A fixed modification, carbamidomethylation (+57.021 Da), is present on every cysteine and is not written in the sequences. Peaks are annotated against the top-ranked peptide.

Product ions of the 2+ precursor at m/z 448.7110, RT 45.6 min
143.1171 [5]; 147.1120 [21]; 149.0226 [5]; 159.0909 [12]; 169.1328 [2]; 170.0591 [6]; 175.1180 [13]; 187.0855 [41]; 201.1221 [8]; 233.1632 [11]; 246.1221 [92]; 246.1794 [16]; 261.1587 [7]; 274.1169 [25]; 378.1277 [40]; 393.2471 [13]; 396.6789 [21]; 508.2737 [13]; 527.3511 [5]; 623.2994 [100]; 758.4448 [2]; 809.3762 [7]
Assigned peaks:
y1 +K: 147.1120
y2 +V: 246.1794
y3 +F: 393.2471
y4 +D: 508.2737
y5 +D: 623.2994
y6 +W: 809.3762
b2 +SW: 274.1169
y6-17(2+): 396.6789
a2: 246.1221
internal DDF: 378.1277
Imm-W: 159.0909
Assignment: SWDDFVK
Match confidence: confident, 99%
Modified residues: none
Molecular formula: C42H57N9O13
Precursor error: -0.2 ppm
Intensity explained: 78%
Backbone bonds with an ion: 6 of 6
Stretches of unproven order: none

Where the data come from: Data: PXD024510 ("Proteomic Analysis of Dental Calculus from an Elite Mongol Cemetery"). Sample details: organism: Homo sapiens; material: dental calculus (archaeological); extract: SP3 protein extraction, trypsin digest. The protease here was trypsin. The measurements were made on Q Exactive.